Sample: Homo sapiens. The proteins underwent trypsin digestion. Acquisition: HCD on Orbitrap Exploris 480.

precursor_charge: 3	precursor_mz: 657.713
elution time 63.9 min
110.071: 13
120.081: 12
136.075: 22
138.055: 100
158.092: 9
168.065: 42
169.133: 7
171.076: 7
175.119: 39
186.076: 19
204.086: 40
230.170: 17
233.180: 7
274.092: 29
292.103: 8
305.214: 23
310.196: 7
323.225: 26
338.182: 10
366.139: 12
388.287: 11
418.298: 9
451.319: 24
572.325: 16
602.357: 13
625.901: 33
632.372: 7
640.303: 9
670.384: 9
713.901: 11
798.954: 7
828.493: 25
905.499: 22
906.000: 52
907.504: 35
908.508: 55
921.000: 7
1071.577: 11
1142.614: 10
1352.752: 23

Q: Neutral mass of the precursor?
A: The calculation (m/z − 1.00728) × 3 returns 1970.117 Da.

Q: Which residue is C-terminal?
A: Arginine [R].

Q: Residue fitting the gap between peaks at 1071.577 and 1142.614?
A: The gap equals 71.037 and corresponds to alanine (A), which has a residue mass of 71.037.

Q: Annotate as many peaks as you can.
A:
ion	m/z
y1	175.119
y6	632.372
y8	828.493
y11	1071.577
y12	1142.614
y14	1352.752
b3(2+)	310.196
b9(2+)	572.325
b11(2+)	670.384
b12(2+)	713.901
b14(2+)	798.954
y1-17	158.092
b3-17	602.357
cleaved tag	305.214

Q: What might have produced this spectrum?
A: (+304.21)-SARPLAGGEPVSLGSLR (99%)

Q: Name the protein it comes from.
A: Glutathione peroxidase 1 (GPX1, P07203), residues 20 to 36.

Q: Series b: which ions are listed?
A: b3, b9, b11, b12 and b14.

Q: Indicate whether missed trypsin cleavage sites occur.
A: Count: 0.